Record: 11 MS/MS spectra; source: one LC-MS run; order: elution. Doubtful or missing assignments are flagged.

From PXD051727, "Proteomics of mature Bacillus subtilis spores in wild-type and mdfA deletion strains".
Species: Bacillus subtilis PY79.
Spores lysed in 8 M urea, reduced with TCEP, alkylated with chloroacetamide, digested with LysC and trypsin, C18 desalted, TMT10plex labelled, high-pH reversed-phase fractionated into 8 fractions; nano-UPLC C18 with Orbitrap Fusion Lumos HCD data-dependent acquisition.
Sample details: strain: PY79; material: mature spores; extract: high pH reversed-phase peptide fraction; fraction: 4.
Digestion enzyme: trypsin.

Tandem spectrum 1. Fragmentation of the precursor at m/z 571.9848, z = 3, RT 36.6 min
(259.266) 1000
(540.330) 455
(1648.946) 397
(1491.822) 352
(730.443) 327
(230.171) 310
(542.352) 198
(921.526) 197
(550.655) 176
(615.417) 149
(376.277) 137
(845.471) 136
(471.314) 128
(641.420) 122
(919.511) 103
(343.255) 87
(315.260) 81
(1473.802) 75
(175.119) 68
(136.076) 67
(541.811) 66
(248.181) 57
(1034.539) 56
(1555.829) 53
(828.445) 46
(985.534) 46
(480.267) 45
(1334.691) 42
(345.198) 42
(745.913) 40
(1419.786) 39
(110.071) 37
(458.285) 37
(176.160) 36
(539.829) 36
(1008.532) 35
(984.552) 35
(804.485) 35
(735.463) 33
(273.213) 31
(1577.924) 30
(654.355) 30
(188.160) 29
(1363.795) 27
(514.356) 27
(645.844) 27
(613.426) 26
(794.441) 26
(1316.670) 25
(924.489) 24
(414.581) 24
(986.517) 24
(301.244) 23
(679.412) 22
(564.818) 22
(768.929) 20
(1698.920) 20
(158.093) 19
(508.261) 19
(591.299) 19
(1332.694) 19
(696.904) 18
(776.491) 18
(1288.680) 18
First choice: [TMT6plex]-IQAVYDDK[TMT6plex]M[Oxidation]R isolated at M+1 (confidence 99%)
Chemical formula: C69[13C]8H127N17[15N]2O22S; Intensity explained: 34%; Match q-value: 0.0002
Ion assignments: 175.119 = y1, 679.412 = y3, 794.441 = y4, 343.255 = b1, 471.314 = b2, 542.352 = b3, 641.420 = b4, 804.485 = b5, 919.511 = b6, 1034.539 = b7, 158.093 = y1-NH3, 615.417 = y3-CH4SO, 730.443 = y4-CH4SO, 845.471 = y5-CH4SO, 1008.532 = y6-CH4SO, 315.260 = a1, 514.356 = a3, 613.426 = a4, 776.491 = a5, 136.076 = immonium Y, 230.171 = intact tag

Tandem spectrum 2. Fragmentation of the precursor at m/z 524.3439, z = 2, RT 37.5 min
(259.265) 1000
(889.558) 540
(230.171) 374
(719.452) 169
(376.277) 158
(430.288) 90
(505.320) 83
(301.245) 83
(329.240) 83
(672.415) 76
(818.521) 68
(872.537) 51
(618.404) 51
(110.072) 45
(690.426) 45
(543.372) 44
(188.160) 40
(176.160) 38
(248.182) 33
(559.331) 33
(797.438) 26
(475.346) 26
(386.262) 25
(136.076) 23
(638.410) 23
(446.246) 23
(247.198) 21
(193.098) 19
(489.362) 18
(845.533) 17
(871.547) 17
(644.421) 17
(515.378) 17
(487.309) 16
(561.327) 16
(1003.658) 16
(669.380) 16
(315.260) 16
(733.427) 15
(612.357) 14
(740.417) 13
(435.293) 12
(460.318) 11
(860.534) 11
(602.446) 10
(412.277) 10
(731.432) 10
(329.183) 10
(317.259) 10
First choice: FVAQLLK[TMT6plex] (confidence 30%)
Ion assignments: 376.277 = y1, 489.362 = y2, 602.446 = y3, 446.246 = b4, 559.331 = b5, 672.415 = b6, 644.421 = a6, 230.171 = intact tag

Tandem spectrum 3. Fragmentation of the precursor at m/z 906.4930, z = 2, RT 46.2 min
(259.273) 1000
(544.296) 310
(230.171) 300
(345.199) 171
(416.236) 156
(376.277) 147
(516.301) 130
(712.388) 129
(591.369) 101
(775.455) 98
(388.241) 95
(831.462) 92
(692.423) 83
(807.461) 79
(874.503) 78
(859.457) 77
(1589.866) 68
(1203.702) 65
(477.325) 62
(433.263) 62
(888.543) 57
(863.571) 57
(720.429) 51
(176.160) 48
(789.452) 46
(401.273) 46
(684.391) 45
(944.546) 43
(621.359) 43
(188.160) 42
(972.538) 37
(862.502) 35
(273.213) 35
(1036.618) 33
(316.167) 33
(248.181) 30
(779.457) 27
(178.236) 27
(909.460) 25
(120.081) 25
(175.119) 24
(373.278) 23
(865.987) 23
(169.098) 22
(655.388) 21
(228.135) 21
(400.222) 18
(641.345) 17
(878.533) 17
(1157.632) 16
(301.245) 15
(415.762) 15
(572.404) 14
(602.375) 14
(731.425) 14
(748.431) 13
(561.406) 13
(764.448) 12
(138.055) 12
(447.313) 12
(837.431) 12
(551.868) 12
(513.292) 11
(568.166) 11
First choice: [TMT6plex]-DAQPAFIM[Oxidation]TNTK[TMT6plex] isolated at M+1 (confidence 99%)
Chemical formula: C74[13C]8H133N17[15N]2O24S; Intensity explained: 51%; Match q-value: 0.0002
Ion assignments: 376.277 = y1, 477.325 = y2, 591.369 = y3, 692.423 = y4, 345.199 = b1, 416.236 = b2, 544.296 = b3, 641.345 = b4, 712.388 = b5, 859.457 = b6, 972.538 = b7, 775.455 = y5-CH4SO, 888.543 = y6-CH4SO, 1203.702 = y9-CH4SO, 388.241 = a2, 516.301 = a3, 684.391 = a5, 831.462 = a6, 944.546 = a7, 316.167 = internal PAF, 120.081 = immonium F, 230.171 = intact tag

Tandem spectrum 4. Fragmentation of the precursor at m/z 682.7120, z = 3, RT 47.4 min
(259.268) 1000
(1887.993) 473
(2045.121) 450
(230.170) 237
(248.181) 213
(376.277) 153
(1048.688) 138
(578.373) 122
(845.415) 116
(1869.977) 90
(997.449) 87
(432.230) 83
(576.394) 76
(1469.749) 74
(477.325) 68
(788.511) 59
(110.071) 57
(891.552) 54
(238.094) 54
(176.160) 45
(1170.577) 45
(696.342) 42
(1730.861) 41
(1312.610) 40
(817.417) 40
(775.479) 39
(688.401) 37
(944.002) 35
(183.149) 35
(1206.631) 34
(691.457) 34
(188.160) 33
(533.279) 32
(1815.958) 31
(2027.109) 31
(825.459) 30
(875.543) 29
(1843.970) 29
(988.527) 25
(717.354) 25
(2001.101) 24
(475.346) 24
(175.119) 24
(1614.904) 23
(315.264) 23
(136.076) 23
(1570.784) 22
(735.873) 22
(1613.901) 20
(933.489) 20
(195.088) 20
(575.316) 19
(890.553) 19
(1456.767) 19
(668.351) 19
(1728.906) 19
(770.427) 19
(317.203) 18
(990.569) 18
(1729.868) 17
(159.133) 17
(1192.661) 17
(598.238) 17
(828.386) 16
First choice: [TMT6plex]-SDTYWDK[TMT6plex]DTVK[TMT6plex] isolated at M+1 (confidence 99%)
Chemical formula: C84[13C]12H148N17[15N]3O28; Intensity explained: 30%; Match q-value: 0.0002
Ion assignments: 376.277 = y1, 475.346 = y2, 576.394 = y3, 1048.688 = y5, 1613.901 = y9, 317.203 = b1, 432.230 = b2, 533.279 = b3, 696.342 = b4, 997.449 = b6, 1570.784 = b9, 668.351 = a4, 2045.121 = prec, 136.076 = immonium Y, 230.170 = intact tag, 1614.904 = y9 M+1

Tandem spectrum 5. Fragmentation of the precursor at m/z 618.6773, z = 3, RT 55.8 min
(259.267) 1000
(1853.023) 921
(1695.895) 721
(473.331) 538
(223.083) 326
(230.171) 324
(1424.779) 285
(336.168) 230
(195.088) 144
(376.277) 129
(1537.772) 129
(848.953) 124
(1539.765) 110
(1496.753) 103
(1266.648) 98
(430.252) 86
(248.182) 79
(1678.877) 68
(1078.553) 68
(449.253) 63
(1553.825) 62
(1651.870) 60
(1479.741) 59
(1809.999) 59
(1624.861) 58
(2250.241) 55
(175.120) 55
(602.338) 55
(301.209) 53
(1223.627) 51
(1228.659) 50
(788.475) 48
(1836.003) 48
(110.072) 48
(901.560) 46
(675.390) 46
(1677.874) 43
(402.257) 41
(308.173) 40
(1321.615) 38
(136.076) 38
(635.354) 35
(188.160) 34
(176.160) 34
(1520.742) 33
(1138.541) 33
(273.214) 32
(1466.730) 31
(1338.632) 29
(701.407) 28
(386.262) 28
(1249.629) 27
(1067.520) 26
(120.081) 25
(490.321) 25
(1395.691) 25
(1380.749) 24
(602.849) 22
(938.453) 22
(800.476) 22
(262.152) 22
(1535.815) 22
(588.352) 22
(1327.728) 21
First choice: unidentified

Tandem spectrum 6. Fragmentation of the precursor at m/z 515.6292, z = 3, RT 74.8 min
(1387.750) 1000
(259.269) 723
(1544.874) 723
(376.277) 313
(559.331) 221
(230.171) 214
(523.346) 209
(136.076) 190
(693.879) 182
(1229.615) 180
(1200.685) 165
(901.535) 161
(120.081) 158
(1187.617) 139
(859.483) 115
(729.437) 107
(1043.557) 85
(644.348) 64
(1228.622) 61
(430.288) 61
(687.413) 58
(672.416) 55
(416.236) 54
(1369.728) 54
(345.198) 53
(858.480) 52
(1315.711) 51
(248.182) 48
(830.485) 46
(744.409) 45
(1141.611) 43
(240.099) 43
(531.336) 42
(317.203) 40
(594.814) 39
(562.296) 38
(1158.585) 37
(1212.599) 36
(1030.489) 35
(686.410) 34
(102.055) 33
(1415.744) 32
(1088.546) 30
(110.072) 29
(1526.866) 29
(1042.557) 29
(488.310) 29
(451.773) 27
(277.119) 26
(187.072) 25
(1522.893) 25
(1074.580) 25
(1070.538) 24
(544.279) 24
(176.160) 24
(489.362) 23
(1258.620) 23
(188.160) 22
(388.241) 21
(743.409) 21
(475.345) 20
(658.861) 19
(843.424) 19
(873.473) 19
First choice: unassigned

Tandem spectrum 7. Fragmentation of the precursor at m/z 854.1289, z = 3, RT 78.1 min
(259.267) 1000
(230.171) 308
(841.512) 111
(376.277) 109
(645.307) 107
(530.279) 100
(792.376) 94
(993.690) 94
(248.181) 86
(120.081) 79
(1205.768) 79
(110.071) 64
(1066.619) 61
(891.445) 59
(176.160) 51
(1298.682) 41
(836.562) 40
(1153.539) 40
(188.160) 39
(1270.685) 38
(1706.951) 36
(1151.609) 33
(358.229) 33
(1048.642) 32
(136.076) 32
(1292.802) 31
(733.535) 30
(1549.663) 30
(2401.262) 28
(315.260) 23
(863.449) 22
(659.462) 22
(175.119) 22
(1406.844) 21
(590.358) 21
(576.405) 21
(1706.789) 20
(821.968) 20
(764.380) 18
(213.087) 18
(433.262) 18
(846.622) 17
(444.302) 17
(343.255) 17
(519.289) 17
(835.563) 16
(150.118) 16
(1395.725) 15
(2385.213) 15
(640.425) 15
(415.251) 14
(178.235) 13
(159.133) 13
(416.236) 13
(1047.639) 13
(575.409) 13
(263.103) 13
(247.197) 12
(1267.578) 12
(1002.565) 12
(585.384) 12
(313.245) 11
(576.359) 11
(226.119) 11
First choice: [TMT6plex]-QGN[Deamidated]DFVFDNSPDFLK[TMT6plex]K[TMT6plex] isolated at M+1 (confidence 90%)
Chemical formula: C109[13C]12H182N23[15N]3O34; Intensity explained: 38%
Ion assignments: 376.277 = y1, 733.535 = y2, 846.622 = y3, 993.690 = y4, 1205.768 = y6, 1292.802 = y7, 1406.844 = y8, 358.229 = b1, 415.251 = b2, 530.279 = b3, 645.307 = b4, 792.376 = b5, 891.445 = b6, 1153.539 = b8, 1267.578 = b9, 1549.663 = b12-NH3, 764.380 = a5, 863.449 = a6, 120.081 = immonium F, 230.171 = intact tag

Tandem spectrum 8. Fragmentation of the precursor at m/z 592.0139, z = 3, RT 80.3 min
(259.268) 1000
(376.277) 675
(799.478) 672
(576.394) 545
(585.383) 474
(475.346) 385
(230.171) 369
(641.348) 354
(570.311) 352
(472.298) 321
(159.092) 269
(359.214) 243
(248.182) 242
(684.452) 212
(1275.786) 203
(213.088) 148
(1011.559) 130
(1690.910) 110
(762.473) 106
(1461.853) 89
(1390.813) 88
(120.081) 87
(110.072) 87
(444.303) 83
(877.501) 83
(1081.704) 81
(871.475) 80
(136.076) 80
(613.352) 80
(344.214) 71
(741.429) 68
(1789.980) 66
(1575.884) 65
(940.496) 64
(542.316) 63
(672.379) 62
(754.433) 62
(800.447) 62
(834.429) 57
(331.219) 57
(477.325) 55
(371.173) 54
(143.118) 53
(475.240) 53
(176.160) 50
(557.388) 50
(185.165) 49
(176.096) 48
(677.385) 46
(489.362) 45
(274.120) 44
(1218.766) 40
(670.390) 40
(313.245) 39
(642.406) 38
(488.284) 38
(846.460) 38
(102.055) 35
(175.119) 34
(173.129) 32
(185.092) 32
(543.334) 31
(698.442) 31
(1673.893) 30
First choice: [TMT6plex]-EILVDPDWTVK[TMT6plex] isolated at M+1 (confidence 99%)
Chemical formula: C77[13C]8H135N15[15N]2O23; Intensity explained: 52%; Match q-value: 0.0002
Ion assignments: 376.277 = y1, 475.346 = y2, 576.394 = y3, 762.473 = y4, 877.501 = y5, 359.214 = b1, 472.298 = b2, 585.383 = b3, 684.452 = b4, 799.478 = b5, 1011.559 = b7, 331.219 = a1, 444.303 = a2, 557.388 = a3, 185.092 = internal DP-CO, 213.088 = internal DP, 102.055 = immonium E, 159.092 = immonium W, 230.171 = intact tag

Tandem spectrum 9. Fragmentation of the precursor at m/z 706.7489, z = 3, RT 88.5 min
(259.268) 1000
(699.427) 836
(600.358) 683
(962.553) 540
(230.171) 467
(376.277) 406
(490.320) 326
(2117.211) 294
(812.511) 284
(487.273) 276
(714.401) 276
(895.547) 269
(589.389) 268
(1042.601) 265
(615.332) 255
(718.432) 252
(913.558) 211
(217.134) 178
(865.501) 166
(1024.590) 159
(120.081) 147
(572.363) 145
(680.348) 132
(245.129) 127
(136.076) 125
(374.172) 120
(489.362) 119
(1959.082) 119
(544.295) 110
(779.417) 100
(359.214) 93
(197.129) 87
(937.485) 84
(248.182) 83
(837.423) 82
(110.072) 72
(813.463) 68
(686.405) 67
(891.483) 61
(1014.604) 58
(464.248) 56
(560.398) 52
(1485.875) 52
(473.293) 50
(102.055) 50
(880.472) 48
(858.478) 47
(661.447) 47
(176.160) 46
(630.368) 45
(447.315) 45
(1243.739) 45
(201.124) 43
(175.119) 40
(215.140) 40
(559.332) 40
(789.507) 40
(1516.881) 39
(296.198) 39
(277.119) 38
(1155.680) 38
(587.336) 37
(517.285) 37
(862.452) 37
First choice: [TMT6plex]-EQIVITEIPFEVNK[TMT6plex] isolated at M+1 (confidence 99%)
Chemical formula: C92[13C]8H163N19[15N]2O28; Intensity explained: 63%; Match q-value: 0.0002
Ion assignments: 376.277 = y1, 490.320 = y2, 589.389 = y3, 718.432 = y4, 865.501 = y5, 962.553 = y6, 359.214 = b1, 487.273 = b2, 600.358 = b3, 699.427 = b4, 812.511 = b5, 913.558 = b6, 1042.601 = b7, 1155.680 = b8, 473.293 = y2-NH3, 895.547 = b6-H2O, 1024.590 = b7-H2O, 572.363 = a3, 1014.604 = a7, 197.129 = internal IT-H2O, 215.140 = internal IT, 217.134 = internal PF-CO, 245.129 = internal PF, 277.119 = internal FE, 374.172 = internal PFE, 102.055 = immonium E, 120.081 = immonium F, 230.171 = intact tag

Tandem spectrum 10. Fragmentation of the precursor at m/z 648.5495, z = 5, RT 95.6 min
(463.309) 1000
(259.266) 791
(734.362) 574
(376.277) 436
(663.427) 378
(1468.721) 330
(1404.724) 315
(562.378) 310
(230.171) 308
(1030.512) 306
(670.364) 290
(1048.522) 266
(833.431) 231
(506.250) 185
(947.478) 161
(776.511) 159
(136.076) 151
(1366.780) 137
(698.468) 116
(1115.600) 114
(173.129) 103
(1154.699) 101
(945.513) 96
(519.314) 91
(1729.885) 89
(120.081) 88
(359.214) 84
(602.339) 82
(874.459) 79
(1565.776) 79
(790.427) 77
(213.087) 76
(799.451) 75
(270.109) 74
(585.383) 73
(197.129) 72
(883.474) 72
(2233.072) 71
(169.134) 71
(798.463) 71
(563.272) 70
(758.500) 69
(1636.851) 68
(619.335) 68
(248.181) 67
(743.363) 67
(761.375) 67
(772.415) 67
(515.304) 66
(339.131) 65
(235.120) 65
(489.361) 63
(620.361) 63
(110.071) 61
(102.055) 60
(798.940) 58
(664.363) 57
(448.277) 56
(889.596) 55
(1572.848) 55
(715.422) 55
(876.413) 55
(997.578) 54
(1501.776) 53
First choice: [TMT6plex]-EM[Oxidation]IDVNTIIGDPVETPDGSVILTVSK[TMT6plex] with a sodium ion in place of a proton (+21.982 Da) (unlocalised) (confidence 90%)
Ion assignments: 376.277 = y1, 463.309 = y2, 562.378 = y3, 663.427 = y4, 776.511 = y5, 889.596 = y6, 359.214 = b1, 506.250 = b2, 619.335 = b3, 734.362 = b4, 833.431 = b5, 947.478 = b6, 1048.522 = b7, 1468.721 = b11, 1565.776 = b12, 758.500 = y5-H2O, 945.513 = y16-H2O++, 670.364 = b4-CH4SO, 883.474 = b6-CH4SO, 1030.512 = b7-H2O, 1404.724 = b11-CH4SO, 1501.776 = b12-CH4SO, 1729.885 = b14-CH4SO, 2233.072 = b19-H2O, 169.134 = internal PV-CO, 197.129 = internal PV, 213.087 = internal PD, 270.109 = internal PDG, 102.055 = immonium E, 230.171 = intact tag

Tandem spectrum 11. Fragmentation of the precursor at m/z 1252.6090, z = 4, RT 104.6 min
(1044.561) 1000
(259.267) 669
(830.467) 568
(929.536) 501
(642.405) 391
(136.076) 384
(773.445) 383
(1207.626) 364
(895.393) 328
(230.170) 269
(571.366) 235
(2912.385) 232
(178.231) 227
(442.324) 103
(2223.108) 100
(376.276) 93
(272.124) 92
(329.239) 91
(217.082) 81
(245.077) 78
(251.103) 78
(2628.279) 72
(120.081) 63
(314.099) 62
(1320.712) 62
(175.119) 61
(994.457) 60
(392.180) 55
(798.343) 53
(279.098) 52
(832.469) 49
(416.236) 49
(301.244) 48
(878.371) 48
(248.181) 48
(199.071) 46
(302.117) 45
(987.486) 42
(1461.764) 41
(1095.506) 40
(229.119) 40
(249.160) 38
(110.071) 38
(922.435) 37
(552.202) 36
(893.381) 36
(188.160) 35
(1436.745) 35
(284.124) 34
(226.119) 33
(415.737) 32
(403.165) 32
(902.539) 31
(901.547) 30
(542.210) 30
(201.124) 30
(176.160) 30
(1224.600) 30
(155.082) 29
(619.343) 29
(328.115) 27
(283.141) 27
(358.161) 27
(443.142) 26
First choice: [TMT6plex]-VLEAMGVDYIDESEVLTPADEEFHLNK[TMT6plex]NEYTVPFVC[Carbamidomethyl]GC[Carbamidomethyl]R isolated at M+3 (confidence 50%); alternatively [TMT6plex]-VLEAMGVDYIDESEVLTPADEEFHLNK[TMT6plex]N[Deamidated]EYTVPFVC[Carbamidomethyl]GC[Carbamidomethyl]R isolated at M+2 (confidence 20%); alternatively [TMT6plex]-VLEAMGVDYIDESEVLTPADEEFHLN[Deamidated]K[TMT6plex]NEYTVPFVC[Carbamidomethyl]GC[Carbamidomethyl]R isolated at M+2 (confidence 20%)
A deamidated peptide is hard to tell from a heavier isotope of the unmodified one.
Ion assignments, taking the likeliest candidate: 175.119 = y1, 552.202 = y4, 798.343 = y6, 895.393 = y7, 994.457 = y8, 1095.506 = y9, 2223.108 = y16, 2628.279 = y19, 329.239 = b1, 442.324 = b2, 571.366 = b3, 642.405 = b4, 773.445 = b5, 830.467 = b6, 929.536 = b7, 1044.561 = b8, 1207.626 = b9, 1320.712 = b10, 878.371 = y7-NH3, 301.244 = a1, 901.547 = a7, 199.071 = internal ES-H2O, 201.124 = internal TV, 217.082 = internal ES, 229.119 = internal ID, 245.077 = internal DE, 251.103 = internal DY-CO, 272.124 = internal GVD, 279.098 = internal DY, 284.124 = internal PAD, 358.161 = internal IDE, 392.180 = internal DYI, 403.165 = internal MGVD, 542.210 = internal PADEE, 110.071 = immonium H, 120.081 = immonium F, 136.076 = immonium Y, 230.170 = intact tag